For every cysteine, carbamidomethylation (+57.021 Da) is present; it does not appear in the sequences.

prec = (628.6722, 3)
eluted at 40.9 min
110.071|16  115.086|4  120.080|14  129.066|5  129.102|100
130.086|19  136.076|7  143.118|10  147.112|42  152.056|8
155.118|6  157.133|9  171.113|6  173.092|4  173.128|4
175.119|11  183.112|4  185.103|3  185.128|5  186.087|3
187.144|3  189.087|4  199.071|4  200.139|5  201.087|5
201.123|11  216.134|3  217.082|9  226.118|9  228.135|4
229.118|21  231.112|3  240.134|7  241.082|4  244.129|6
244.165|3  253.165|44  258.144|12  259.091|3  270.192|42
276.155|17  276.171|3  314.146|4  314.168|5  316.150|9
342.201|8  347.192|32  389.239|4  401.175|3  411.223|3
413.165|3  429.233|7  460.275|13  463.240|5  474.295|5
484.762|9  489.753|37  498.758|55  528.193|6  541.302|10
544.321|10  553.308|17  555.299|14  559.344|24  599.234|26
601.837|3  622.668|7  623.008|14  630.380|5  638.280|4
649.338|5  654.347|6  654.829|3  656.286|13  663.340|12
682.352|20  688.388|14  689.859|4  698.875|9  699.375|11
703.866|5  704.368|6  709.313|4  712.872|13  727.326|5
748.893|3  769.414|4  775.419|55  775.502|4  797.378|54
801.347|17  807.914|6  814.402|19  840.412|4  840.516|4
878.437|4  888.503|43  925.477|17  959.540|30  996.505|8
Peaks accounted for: 147.112 y1 +K; 276.155 y2 +E; 347.192 y3 +A; 460.275 y4 +I; 559.344 y5 +V; 688.388 y6 +E; 775.419 y7 +S; 888.503 y8 +L; 959.540 y9 +A; 544.321 y10++ +K; 601.837 y11++ +D; 807.914 y15++; 270.192 b2 +LR; 553.308 b5 +PGE; 682.352 b6 +E; 797.378 b7 +D; 925.477 b8 +K; 463.240 b8++; 996.505 b9 +A; 498.758 b9++; 555.299 b10++ +L; 663.340 b12++ +SE; 712.872 b13++ +V; 769.414 b14++ +I; 129.102 y1-H2O; 130.086 y1-NH3; 258.144 y2-H2O; 253.165 b2-NH3; 175.119 b3-H2O++; 489.753 b9-H2O++; 654.829 b12-NH3++; 703.866 b13-H2O++; 622.668 precursor-H2O+++; 157.133 internal AL-CO; 173.092 internal AE-CO; 173.128 internal LS-CO; 183.112 internal LS-H2O; 185.128 internal AL; 189.087 internal SE-CO; 199.071 internal SE-H2O; 200.139 internal KA; 201.087 internal AE; 201.123 internal LS; 216.134 internal DK-CO; 217.082 internal SE; 229.118 internal EV; 241.082 internal EE-H2O; 244.129 internal DK; 259.091 internal EE; 314.168 internal IAE; 316.150 internal SEV; 342.201 internal EVI; 413.165 internal PGEE; 429.233 internal LSEV; 528.193 internal PGEED; 656.286 internal PGEEDK; 623.008 precursor-H2O+++ iso1; 704.368 b13-H2O++ iso1
Plausible peptides:
#1 LRPGEEDKALSEVIAEK (99%)
PTMs: none
Mass error: -2.8 ppm
Bonds covered: 13 of 16
Order not shown by the fragments: L1-R2, P3-E5

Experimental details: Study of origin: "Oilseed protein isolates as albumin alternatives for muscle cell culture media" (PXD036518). Sample conditions: organism: Brassica napus; material: rapeseed protein isolate; extract: alkaline extraction, acid precipitation, soluble at pH 7.2, ultrafiltration 3 kDa. Proteins were proteolysed with trypsin. Fragmentation by HCD; spectra measured on Orbitrap Exploris 480.